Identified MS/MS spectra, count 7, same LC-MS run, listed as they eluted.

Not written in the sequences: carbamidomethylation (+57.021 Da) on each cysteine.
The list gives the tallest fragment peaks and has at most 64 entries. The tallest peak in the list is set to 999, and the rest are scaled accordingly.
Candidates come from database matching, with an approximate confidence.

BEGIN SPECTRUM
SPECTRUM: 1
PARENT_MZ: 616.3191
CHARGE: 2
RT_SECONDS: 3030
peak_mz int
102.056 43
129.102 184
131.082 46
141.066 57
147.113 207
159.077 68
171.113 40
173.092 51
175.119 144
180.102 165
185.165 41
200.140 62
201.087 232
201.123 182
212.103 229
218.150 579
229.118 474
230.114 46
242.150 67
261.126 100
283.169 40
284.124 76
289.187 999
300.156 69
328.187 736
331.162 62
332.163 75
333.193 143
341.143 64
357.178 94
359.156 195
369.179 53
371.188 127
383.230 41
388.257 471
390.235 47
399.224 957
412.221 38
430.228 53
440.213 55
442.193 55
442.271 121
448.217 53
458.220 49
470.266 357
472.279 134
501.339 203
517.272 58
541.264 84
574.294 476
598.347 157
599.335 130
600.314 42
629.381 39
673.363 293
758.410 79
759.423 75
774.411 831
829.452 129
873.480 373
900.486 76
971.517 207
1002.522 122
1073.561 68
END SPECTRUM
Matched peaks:
| m/z | ion |
|---|---|
| 175.119 | y1 |
| 517.272 | y4 |
| 574.294 | y5 |
| 673.363 | y6 |
| 774.411 | y7 |
| 873.480 | y8 |
| 1002.522 | y9 |
| 1073.561 | y10 |
| 159.077 | b2 |
| 230.114 | b3 |
| 359.156 | b4 |
| 458.220 | b5 |
| 141.066 | b2-H2O |
| 212.103 | b3-H2O |
| 341.143 | b4-H2O |
| 440.213 | b5-H2O |
| 541.264 | b6-H2O |
| 131.082 | a2 |
| 331.162 | a4 |
| 430.228 | a5 |
| 300.156 | internal AEV |
| 102.056 | imm. E |
Top hit: GTAEVTVGENVR [99%]
Error: +2.6 ppm
Residues the ladder does not order: G1-T2, E9-V11

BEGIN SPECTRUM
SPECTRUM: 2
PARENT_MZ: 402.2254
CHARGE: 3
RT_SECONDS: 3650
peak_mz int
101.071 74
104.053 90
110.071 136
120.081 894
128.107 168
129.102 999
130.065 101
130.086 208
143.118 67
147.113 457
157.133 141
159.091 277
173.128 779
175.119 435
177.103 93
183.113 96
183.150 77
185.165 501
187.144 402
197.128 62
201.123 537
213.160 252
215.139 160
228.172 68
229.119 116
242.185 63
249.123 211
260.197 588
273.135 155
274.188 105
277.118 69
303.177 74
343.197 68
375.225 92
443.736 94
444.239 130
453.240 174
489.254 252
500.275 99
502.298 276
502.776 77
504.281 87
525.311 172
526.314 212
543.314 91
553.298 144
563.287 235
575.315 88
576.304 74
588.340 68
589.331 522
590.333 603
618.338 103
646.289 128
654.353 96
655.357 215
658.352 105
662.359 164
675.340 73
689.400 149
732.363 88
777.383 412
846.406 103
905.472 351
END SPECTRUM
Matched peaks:
| m/z | ion |
|---|---|
| 147.113 | y1 |
| 260.197 | y2 |
| 375.225 | y3 |
| 563.287 | y5 |
| 662.359 | y6 |
| 777.383 | y7 |
| 905.472 | y8 |
| 453.240 | y8 2+ |
| 502.776 | y9 2+ |
| 553.298 | y10 2+ |
| 201.123 | b2 |
| 543.314 | b5 |
| 129.102 | y1-H2O |
| 130.086 | y1-NH3 |
| 242.185 | y2-H2O |
| 444.239 | y8-H2O 2+ |
| 183.113 | b2-H2O |
| 525.311 | b5-H2O |
| 173.128 | a2 |
| 343.197 | internal VKD |
| 104.053 | imm. M |
Top hit: VTVKDVGMDLK [99%]
Error: +0.9 ppm
Residues the ladder does not order: G7-M8

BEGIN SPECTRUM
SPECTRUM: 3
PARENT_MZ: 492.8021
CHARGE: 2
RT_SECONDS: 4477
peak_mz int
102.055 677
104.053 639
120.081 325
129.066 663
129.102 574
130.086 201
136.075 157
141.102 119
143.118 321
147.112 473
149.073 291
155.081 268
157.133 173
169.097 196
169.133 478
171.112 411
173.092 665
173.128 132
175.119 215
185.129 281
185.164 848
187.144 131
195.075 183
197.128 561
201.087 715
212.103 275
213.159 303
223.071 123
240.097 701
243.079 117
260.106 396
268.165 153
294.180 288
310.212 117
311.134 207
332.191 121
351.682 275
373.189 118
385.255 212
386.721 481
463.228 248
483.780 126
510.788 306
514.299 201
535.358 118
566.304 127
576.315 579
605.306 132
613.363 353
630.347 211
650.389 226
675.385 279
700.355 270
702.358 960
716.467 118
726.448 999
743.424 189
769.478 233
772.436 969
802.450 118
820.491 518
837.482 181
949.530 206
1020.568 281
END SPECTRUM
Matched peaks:
| m/z | ion |
|---|---|
| 147.112 | y1 |
| 332.191 | y4 |
| 463.228 | y5 |
| 576.315 | y6 |
| 675.385 | y7 |
| 772.436 | y8 |
| 386.721 | y8 2+ |
| 213.159 | b2 |
| 310.212 | b3 |
| 129.102 | y1-H2O |
| 130.086 | y1-NH3 |
| 185.164 | a2 |
| 260.106 | internal MAG |
| 373.189 | internal IMAG |
| 104.053 | imm. M |
Top hit: IVPVIMAGGK [90%]
Error: +6.0 ppm
Residues the ladder does not order: I1-V2, A7-G9
Apparently also in the isolation window: EQAEAEGLDKIFK (3+), giving y2 294.180, y4 535.358, y5 650.389, y7 820.491, y8 949.530, y9 1020.568

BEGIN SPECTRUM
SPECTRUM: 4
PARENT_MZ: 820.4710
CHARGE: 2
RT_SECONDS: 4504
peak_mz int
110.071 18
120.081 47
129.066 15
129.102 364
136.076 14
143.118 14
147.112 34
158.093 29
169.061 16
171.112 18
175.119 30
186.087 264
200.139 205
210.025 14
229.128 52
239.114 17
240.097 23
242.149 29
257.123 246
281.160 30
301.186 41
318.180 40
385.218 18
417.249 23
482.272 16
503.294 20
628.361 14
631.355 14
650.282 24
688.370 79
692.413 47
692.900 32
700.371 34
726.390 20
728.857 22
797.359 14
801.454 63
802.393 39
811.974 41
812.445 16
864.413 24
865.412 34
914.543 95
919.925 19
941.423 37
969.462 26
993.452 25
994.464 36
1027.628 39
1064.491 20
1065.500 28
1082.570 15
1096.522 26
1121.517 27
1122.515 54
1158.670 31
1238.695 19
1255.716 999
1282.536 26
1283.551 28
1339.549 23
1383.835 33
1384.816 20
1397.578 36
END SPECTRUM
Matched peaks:
| m/z | ion |
|---|---|
| 175.119 | y1 |
| 503.294 | y5 |
| 631.355 | y6 |
| 688.370 | y7 |
| 801.454 | y8 |
| 914.543 | y9 |
| 1027.628 | y10 |
| 1158.670 | y11 |
| 1255.716 | y12 |
| 628.361 | y12 2+ |
| 1383.835 | y13 |
| 692.413 | y13 2+ |
| 186.087 | b2 |
| 257.123 | b3 |
| 385.218 | b4 |
| 482.272 | b5 |
| 726.390 | b7 |
| 1238.695 | y12-NH3 |
| 169.061 | b2-NH3 |
| 239.114 | b3-H2O |
| 240.097 | b3-NH3 |
| 158.093 | a2 |
| 229.128 | a3 |
| 143.118 | internal IG-CO |
| 171.112 | internal IG |
| 200.139 | internal AK |
Top hit: NAAKPMIIIGQGALSR [99%]
Error: +2.1 ppm
Residues the ladder does not order: N1-A2, G12-S15
Apparently also in the isolation window: GALDCGAETINEEMK (2+), giving b2 129.066, y1 147.112, b3 242.149, y5 650.282, y7 864.413, y8 993.452, y9 1064.491, y10 1121.517

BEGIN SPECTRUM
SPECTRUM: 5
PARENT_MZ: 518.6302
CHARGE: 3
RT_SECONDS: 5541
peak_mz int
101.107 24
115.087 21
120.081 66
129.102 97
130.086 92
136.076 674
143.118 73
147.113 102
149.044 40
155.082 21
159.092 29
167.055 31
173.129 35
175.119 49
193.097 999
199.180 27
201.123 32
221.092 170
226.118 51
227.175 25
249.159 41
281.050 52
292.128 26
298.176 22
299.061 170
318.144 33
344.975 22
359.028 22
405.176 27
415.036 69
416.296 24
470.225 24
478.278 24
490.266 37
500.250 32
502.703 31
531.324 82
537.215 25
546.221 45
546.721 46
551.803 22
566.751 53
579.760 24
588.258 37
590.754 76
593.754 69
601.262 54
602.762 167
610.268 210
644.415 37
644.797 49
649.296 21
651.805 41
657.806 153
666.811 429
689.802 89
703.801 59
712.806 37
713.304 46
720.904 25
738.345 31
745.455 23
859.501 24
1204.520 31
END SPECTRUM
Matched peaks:
| m/z | ion |
|---|---|
| 175.119 | y1 |
| 416.296 | y3 |
| 531.324 | y4 |
| 644.415 | y5 |
| 745.455 | y6 |
| 859.501 | y7 |
| 551.803 | y9 2+ |
| 720.904 | y12 2+ |
| 101.107 | imm. K |
| 159.092 | imm. W |
Top hit: IPQIGWNTLDLKR [90%]
Error: -2.4 ppm
Residues the ladder does not order: P2-I4, G5-W6, L11-K12

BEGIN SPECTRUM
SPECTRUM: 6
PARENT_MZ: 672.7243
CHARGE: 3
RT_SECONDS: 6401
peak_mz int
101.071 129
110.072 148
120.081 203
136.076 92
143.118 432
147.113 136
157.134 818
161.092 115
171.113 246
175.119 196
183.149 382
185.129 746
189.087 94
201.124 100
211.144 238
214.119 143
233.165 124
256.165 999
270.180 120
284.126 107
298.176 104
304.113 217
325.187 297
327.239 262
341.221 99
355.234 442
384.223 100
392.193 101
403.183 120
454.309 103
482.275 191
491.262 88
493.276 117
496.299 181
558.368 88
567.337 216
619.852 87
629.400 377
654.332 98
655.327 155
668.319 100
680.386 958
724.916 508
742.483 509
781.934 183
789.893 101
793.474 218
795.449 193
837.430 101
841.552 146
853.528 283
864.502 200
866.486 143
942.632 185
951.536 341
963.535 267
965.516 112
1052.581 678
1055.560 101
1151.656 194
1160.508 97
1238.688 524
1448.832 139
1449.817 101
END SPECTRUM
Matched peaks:
| m/z | ion |
|---|---|
| 175.119 | y1 |
| 680.386 | y6 |
| 793.474 | y7 |
| 864.502 | y8 |
| 951.536 | y9 |
| 1052.581 | y10 |
| 1151.656 | y11 |
| 1238.688 | y12 |
| 619.852 | y12 2+ |
| 1448.832 | y14 |
| 724.916 | y14 2+ |
| 781.934 | y15 2+ |
| 185.129 | b2 |
| 256.165 | b3 |
| 355.234 | b4 |
| 454.309 | b5 |
| 157.134 | a2 |
| 327.239 | a4 |
| 143.118 | internal AV-CO |
| 171.113 | internal AV |
| 183.149 | internal PI-CO |
| 201.124 | internal IS |
| 211.144 | internal PI |
| 214.119 | internal VN |
| 270.180 | internal AVV |
| 298.176 | internal PIS |
| 325.187 | internal NPI |
| 384.223 | internal AVVN |
| 110.072 | imm. H |
Top hit: AIAVVNPISVTSALPHASLR [99%]
Error: -0.8 ppm
Residues the ladder does not order: A1-I2, P7-I8, P15-L19
Apparently also in the isolation window: TSDVAGDGTTTATVLAQAIVK (3+), giving y1 147.113, b2 189.087, b3 304.113, b4 403.183, y6 629.400, y7 742.483, y8 841.552

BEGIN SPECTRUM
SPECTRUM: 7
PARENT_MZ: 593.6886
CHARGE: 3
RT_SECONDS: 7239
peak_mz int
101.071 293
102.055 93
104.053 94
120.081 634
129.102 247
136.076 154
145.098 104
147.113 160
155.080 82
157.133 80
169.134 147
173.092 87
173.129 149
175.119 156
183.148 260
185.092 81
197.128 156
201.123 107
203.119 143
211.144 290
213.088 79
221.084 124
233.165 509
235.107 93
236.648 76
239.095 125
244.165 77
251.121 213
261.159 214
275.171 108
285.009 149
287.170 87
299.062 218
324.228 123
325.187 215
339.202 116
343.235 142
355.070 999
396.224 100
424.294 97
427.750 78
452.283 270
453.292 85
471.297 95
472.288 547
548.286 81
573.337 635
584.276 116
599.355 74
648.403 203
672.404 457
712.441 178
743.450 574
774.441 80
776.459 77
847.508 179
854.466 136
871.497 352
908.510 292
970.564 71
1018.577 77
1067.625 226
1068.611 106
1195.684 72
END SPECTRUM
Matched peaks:
| m/z | ion |
|---|---|
| 175.119 | y1 |
| 472.288 | y4 |
| 236.648 | y4 2+ |
| 573.337 | y5 |
| 287.170 | y5 2+ |
| 672.404 | y6 |
| 743.450 | y7 |
| 871.497 | y8 |
| 970.564 | y9 |
| 1067.625 | y10 |
| 1195.684 | y12 |
| 261.159 | b2 |
| 471.297 | b4 |
| 712.441 | b7 |
| 854.466 | y8-NH3 |
| 453.292 | b4-H2O |
| 233.165 | a2 |
| 169.134 | internal PV-CO |
| 173.129 | internal VT-CO |
| 183.148 | internal LP-CO |
| 197.128 | internal PV |
| 201.123 | internal VT |
| 211.144 | internal LP |
| 324.228 | internal LPI |
| 325.187 | internal PVQ |
| 339.202 | internal IGAP |
| 396.224 | internal APVQ |
| 101.071 | imm. Q |
| 120.081 | imm. F |
Top hit: FLPIIGAPVQAVTPLSR [99%]
Error: -0.8 ppm
Residues the ladder does not order: F1-L2, P3-I4, G6-A7, P14-S16

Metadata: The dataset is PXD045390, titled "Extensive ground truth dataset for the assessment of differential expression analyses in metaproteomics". A ground-truth metaproteomics dataset built to benchmark statistical methods for differential protein abundance. Six microbes were grown in biological quadruplicate under one or two conditions (temperature, light, medium, or closely related strains) and their peptides were mixed at defined ratios into three background matrices (mouse feces, sterile corn root, gnotobiotic mouse feces), giving 13 mixes of different complexity in quadruplicate; pure cultures were also measured. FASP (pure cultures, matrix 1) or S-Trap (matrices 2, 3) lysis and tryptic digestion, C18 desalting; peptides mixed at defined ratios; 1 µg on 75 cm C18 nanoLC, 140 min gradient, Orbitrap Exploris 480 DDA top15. Proteins were proteolysed with trypsin. Spectra were acquired by HCD fragmentation; the instrument was Orbitrap Exploris 480.